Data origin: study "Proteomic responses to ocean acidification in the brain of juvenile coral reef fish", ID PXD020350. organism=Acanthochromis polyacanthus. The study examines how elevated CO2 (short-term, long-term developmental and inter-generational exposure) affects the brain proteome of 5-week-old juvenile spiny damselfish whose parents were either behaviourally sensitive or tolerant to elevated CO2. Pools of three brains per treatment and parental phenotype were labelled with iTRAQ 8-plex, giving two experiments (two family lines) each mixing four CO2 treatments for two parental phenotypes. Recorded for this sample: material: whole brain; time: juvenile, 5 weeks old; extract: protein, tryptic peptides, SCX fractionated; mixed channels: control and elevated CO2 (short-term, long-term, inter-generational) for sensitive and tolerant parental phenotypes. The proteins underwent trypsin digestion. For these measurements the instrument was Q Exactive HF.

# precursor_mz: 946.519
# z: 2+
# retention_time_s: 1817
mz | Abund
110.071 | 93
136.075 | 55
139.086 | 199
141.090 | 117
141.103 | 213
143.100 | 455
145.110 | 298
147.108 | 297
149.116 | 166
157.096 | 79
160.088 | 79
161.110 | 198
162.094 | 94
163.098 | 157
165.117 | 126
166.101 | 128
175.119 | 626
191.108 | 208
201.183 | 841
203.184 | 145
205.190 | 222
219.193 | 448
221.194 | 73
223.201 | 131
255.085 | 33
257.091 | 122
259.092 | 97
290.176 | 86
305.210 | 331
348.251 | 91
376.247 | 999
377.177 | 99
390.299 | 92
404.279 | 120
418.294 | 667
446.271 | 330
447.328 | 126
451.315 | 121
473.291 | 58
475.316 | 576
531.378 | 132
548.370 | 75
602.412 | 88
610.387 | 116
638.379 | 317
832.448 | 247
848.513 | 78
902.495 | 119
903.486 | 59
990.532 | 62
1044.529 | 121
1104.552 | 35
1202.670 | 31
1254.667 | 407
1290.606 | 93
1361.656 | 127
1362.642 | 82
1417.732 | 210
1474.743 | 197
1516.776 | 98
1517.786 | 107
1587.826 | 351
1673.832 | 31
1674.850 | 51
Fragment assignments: {"175.12": "y1+", "377.18": "y3+", "902.50": "y8+", "1104.55": "y10+", "1290.61": "y12+", "1361.66": "y13+", "1474.74": "y14+", "418.29": "b1+", "531.38": "b2+", "602.41": "b3+", "990.53": "b7+", "1202.67": "b9+", "390.30": "a1+", "305.21": "intact tag"}
Plausible peptides:
1. [iTRAQ8plex]-IIAGESDVIIAESDR (90%)
Mods: an iTRAQ 8-plex tag on the N-terminus | Matched intensity: 21% | Observed mass: 1891.023 Da | Order not fixed by the main ion series: G4-E5, S6-D7, V8-I9, I10-E12, S13-D14